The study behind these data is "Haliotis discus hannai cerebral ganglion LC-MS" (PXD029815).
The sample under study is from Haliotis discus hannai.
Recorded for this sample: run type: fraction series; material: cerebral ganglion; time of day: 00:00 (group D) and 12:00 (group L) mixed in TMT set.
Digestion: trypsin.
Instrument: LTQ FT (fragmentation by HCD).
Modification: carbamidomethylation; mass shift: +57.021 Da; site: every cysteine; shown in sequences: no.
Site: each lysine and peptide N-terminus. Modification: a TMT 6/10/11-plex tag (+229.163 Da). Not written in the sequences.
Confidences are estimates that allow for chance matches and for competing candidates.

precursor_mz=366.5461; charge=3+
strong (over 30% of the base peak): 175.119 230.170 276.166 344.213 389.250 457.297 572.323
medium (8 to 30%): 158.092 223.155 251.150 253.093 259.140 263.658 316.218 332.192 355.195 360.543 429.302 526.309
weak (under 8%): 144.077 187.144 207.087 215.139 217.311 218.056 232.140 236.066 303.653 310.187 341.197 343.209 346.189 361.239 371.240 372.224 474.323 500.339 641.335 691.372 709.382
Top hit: NIN(deam)HLTR
Probability correct: 99%
Monoisotopic mass: 1096.6192 Da; Intensity explained: 88%; Bonds covered: 6 of 6; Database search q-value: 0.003; Protein: Hemocyanin type 1 (A0A7R6RYX0); Order taken from the database: none
Explained peaks: y1-NH3 at 158.092; y1 at 175.119; LT-CO internal at 187.144; LT internal at 215.139; HL-CO internal at 223.155; whole tag at 230.170; HL internal at 251.150; N(deam)H internal at 253.093; y2-NH3 at 259.140; y4++ at 263.658; y2 at 276.166; a1 at 316.218; b1 at 344.213; b4-H2O++ at 346.189; b4++ at 355.195; precursor-H2O+++ at 360.543; y3-H2O at 371.240; y3-NH3 at 372.224; y3 at 389.250; a2 at 429.302; b2 at 457.297; y4 at 526.309; b3 at 572.323; y5 at 641.335; b4-H2O at 691.372; b4 at 709.382